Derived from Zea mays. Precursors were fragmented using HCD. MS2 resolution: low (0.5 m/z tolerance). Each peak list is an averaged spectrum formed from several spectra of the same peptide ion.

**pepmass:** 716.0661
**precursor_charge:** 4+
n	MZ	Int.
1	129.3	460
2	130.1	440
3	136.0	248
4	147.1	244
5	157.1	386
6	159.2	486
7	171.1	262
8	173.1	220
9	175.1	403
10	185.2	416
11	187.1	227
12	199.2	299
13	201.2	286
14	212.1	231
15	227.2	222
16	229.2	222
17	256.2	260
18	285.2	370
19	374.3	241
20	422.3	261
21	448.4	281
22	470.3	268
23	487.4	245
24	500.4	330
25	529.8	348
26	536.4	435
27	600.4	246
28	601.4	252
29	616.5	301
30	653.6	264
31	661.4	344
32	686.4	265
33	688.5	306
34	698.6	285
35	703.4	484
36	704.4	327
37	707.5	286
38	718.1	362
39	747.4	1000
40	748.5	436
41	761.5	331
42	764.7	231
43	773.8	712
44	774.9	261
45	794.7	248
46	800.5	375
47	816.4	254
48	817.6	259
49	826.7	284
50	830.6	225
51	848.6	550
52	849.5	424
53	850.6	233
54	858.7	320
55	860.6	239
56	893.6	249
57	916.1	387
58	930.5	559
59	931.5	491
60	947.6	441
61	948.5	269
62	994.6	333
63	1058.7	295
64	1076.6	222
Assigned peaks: y1 147.1, y4 536.4, y6 747.4, y6^2 374.3, y7 860.6, y9 1058.7, y9^2 529.8, y13^2 773.8, b4 470.3, b13^2 816.4, y3-NH3 422.3, immonium Y 136.0, immonium W 159.2, y6 M+1 748.5
Peptide call: KPEDWDDEEDGEWTAPTIPNPEYK
Chance of being right: 90%
Modifications: none
Monoisotopic mass: 2860.2352 Da
Matched intensity: 25%
Species: Zea mays